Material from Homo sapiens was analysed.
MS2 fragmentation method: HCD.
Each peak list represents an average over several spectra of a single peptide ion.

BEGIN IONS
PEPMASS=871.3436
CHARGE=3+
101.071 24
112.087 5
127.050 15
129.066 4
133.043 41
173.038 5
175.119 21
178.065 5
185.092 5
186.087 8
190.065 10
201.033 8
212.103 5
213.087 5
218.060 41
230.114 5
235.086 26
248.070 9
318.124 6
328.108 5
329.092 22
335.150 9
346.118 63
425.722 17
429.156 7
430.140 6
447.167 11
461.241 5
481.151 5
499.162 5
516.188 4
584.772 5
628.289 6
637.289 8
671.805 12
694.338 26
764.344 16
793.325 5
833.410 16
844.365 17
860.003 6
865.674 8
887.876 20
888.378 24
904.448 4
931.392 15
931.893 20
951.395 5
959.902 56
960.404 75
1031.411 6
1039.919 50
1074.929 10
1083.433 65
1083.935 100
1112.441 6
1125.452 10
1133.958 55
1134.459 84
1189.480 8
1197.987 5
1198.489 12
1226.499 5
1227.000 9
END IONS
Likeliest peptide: C(cam)GQTSC(cam)GSSC(cam)GQSSSC(cam)APVYC(cam)RR
Est. probability: 0.99
Not ruled out: none in contention
Monoisotopic mass: 2611.0090 Da | Share of listed intensity explained: 89% | Cleavages seen: 16 of 22 | Order not fixed by the main ion series: G11-Q12, S15-C16, P18-R22
Annotation:
m/z 1083.94: y19++ isotope
m/z 1134.46: y20++ isotope
m/z 960.40: y17++ isotope
m/z 1083.43: y19++
m/z 346.12: b3
m/z 959.90: y17++
m/z 1133.96: y20++
m/z 1039.92: y18++
m/z 133.04: a1
m/z 218.06: b2
m/z 888.38: y15++ isotope
m/z 101.07: Imm-Q
m/z 329.09: b3-NH3
m/z 175.12: y1
m/z 887.88: y15++
m/z 931.89: y16++ isotope
m/z 844.37: y14++
m/z 425.72: y6++
m/z 764.34: y13++
m/z 833.41: y6-NH3
m/z 931.39: y16++
m/z 671.81: y11++
m/z 1198.49: y21++ isotope
m/z 447.17: b4
m/z 190.07: a2
m/z 1074.93: y19-NH3++
m/z 1125.45: y20-NH3++
m/z 248.07: int. SC(cam)
m/z 1227.00: y22++ isotope
m/z 637.29: y4-NH3
m/z 1189.48: y21-NH3++
m/z 186.09: int. GQ
m/z 865.67: parent-NH3+++
m/z 429.16: b4-H2O
m/z 1031.41: y18-NH3++
m/z 318.12: a3
m/z 628.29: y10++
m/z 430.14: b4-NH3
m/z 212.10: int. QT-H2O
m/z 328.11: b3-H2O
m/z 461.24: y7++
m/z 951.40: y17-NH3++
m/z 1197.99: y21++
m/z 230.11: int. QT
m/z 584.77: y9++
m/z 112.09: Imm-R-NH3
m/z 1226.50: y22++
m/z 516.19: b5-H2O
m/z 904.45: y7-NH3